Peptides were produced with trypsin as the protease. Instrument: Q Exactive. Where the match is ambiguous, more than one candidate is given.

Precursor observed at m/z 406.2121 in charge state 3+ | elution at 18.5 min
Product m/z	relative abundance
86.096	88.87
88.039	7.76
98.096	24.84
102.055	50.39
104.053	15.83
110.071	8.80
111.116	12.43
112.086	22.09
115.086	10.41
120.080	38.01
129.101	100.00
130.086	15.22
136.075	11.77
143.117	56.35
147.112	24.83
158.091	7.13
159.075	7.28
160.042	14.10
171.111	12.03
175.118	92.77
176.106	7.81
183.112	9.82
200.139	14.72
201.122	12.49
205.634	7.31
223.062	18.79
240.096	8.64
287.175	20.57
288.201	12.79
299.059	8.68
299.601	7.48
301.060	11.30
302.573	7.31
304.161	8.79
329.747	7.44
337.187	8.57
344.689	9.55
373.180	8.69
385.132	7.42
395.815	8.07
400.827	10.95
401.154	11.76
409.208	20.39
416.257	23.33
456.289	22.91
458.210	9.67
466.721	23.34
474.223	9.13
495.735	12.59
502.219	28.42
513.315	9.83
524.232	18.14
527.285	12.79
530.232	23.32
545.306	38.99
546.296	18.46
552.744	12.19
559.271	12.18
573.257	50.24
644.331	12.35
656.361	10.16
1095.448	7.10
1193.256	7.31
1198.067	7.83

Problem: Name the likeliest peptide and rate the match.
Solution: TRDEAVEQLR
Est. probability: 99%
Close rivals: none

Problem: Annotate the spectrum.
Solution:
86.096 → immonium L/I
88.039 → immonium D
102.055 → immonium E
112.086 → immonium R-17
158.091 → y1-17
175.118 → y1
288.201 → y2
373.180 → b3
416.257 → y3
502.219 → b4
527.285 → y4-18
545.306 → y4
573.257 → b5

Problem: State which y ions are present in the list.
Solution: y1, y2, y3 and y4.